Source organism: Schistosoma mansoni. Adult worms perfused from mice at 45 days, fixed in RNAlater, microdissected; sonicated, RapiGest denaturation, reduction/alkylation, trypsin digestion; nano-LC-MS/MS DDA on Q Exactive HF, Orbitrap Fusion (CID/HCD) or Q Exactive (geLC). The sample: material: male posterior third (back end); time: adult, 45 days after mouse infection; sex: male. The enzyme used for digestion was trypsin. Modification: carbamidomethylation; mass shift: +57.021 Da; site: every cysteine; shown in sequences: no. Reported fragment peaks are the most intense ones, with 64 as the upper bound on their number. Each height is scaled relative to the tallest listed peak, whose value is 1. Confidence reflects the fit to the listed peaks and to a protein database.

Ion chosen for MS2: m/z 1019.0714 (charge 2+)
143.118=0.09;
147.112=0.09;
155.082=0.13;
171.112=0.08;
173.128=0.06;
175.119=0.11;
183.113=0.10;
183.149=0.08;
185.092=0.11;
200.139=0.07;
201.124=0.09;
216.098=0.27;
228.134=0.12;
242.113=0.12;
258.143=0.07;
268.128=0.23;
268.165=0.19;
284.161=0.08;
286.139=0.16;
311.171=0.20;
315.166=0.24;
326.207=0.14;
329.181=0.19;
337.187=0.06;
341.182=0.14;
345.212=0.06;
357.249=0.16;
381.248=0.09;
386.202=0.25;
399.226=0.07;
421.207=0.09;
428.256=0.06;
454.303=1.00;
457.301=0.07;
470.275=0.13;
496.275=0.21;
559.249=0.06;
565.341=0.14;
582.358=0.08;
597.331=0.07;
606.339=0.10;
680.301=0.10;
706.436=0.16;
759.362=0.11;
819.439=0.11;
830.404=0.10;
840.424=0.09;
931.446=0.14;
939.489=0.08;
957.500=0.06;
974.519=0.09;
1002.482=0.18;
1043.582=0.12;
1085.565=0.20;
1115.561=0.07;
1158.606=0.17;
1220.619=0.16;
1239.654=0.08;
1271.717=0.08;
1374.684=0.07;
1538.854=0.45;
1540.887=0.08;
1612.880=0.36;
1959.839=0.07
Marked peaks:
y1 +K: 147.112
y3 +PL: 357.249
y4 +P: 454.303
y5 +Q: 582.358
y9: 1043.582
y10 +D: 1158.606
y11 +L: 1271.717
y14 +PGL: 1538.854
b2 +IS: 201.124
b3 +Q: 329.181
b4 +V: 428.256
y5-NH3: 565.341
b2-H2O: 183.113
b3-H2O: 311.171
a2: 173.128
int. VAP: 268.165
int. SQV: 315.166
int. PGLL: 381.248
int. SQVA: 386.202
int. PGLLD: 496.275
Call: ISQVAPGLLDFNTVQPPLK
Posterior probability: 99%
Formula: C94H153N23O27; Calculated mass: 2036.1306 Da; Precursor mass error: -1.2 ppm; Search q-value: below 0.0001; Protein match: NADH-ubiquinone oxidoreductase 75 kDa subunit, mitochondrial (A0A3Q0KEP5); Residues: 689-707